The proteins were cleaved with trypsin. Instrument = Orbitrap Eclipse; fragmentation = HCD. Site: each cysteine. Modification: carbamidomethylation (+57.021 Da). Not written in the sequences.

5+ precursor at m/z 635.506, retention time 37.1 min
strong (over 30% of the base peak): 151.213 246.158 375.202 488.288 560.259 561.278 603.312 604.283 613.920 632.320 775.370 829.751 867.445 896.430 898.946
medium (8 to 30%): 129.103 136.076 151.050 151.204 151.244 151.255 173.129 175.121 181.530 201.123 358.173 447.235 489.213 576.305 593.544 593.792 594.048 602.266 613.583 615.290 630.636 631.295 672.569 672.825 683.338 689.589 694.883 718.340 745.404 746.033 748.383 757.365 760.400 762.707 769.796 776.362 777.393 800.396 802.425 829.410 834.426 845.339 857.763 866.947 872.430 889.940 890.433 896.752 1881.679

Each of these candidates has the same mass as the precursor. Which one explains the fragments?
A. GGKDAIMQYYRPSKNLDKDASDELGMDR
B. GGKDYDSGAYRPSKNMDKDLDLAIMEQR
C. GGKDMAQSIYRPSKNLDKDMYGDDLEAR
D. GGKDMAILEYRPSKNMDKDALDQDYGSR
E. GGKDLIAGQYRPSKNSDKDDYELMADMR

C
How many b and y ions does each candidate match? 2 for A, 2 for B, 15 for C, 5 for D and 2 for E.

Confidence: 0.99
Peak identities: 136.076 -> imm Y, 175.121 -> y1, 246.158 -> y2, 358.173 -> b4, 375.202 -> y3, 488.288 -> y4, 489.213 -> b5, 560.259 -> b6, 603.312 -> y5, 718.340 -> y6, 746.033 -> b20+++, 757.365 -> y7-H2O, 760.400 -> b14++, 762.707 -> y19+++, 775.370 -> y7, 800.396 -> b21+++, 829.410 -> y21+++, 829.751 -> y21+++ iso1